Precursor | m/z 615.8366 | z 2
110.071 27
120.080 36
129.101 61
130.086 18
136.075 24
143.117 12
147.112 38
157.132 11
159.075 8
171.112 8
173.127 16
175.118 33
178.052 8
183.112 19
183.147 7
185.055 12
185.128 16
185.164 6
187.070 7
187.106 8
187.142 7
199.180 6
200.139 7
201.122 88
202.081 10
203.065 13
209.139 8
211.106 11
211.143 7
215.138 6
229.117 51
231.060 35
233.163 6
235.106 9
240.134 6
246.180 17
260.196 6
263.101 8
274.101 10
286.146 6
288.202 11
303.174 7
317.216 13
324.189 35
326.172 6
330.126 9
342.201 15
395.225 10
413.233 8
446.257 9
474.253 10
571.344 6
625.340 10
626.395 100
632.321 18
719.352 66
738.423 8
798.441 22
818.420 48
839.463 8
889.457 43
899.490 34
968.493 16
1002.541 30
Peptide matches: {"EVLAVSGEEGLK": "almost certain, 99%"}
Modifications: none; Molecular formula: C53H91N13O20; Monoisotopic mass: 1229.6503 Da; Share of listed intensity explained: 52%; Cleavages seen: 9 of 11; Cleavage: one end was not made by the enzyme; Order taken from the database: E1-V2, G7-E8
Interpreted peaks:
  147.112 y1
  260.196 y2
  317.216 y3
  446.257 y4
  632.321 y6
  719.352 y7
  818.420 y8
  889.457 y9
  1002.541 y10
  229.117 b2
  342.201 b3
  413.233 b4
  129.101 y1-H2O
  130.086 y1-NH3
  211.106 b2-H2O
  324.189 b3-H2O
  395.225 b4-H2O
  201.122 a2
  143.117 internal AV-CO
  157.132 internal LA-CO
  159.075 internal GE-CO
  171.112 internal AV
  185.128 internal LA
  187.070 internal GE
  187.106 internal VS
  274.101 internal SGE

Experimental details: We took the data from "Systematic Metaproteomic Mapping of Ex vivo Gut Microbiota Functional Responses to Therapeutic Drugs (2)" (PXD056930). Sample conditions: organism: human gut metagenome; material: feces (ex vivo cultured gut microbiota). Digestion: trypsin. The instrument in this experiment was Orbitrap Exploris 480; ions were fragmented by HCD.